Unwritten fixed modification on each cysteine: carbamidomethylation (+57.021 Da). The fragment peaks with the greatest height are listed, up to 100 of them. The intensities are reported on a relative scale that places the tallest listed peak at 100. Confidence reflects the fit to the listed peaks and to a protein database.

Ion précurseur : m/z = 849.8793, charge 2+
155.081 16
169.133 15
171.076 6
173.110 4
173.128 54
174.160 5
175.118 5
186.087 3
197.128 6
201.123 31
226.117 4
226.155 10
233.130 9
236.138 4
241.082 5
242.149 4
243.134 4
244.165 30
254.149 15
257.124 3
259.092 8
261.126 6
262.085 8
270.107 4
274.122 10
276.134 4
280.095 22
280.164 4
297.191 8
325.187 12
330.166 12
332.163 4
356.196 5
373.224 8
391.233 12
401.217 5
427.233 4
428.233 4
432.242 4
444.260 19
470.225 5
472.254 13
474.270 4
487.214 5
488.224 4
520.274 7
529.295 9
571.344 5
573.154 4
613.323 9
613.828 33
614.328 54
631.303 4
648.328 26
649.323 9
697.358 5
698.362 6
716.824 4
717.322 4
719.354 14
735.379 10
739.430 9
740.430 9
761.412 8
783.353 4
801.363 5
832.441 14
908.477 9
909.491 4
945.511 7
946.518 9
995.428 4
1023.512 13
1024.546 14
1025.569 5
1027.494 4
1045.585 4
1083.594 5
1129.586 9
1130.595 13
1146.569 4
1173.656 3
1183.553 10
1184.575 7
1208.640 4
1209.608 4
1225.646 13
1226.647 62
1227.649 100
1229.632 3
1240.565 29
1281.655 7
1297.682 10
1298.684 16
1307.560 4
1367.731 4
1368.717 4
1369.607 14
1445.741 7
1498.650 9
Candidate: SLEEGCDFIQEFPK
Certainty: secure, 99%
Molecular formula: C75H111N17O26S | Share of listed intensity explained: 26% | Bond coverage: 11 of 13 | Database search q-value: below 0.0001 | Precursor neutral mass: 1697.744 Da
Fragment ions: 244.165 [y2], 391.233 [y3], 520.274 [y4], 648.328 [y5], 761.412 [y6], 908.477 [y7], 1023.512 [y8], 1183.553 [y9], 1240.565 [y10], 1369.607 [y11], 1498.650 [y12], 201.123 [b2], 330.166 [b3], 226.155 [y2-H2O], 373.224 [y3-H2O], 631.303 [y5-NH3], 173.128 [a2]
Another precursor seems to contribute: GPVFAPPYEPLPEGVK (2+, m/z 848.95): 155.081 [b2], 254.149 [b3], 401.217 [b4], 432.242 [y4], 472.254 [b5], 529.295 [y5], 739.430 [y7], 1225.646 [y11]

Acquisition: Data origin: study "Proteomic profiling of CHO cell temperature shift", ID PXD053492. Organism(s): Cricetulus griseus. The sample: strain: CHO-K1 (monoclonal antibody producing); material: cells; medium: SFM-II; treatment: temperature shift to 31 °C. Proteolytic enzyme: trypsin. Instrument: Orbitrap Eclipse (fragmentation by HCD).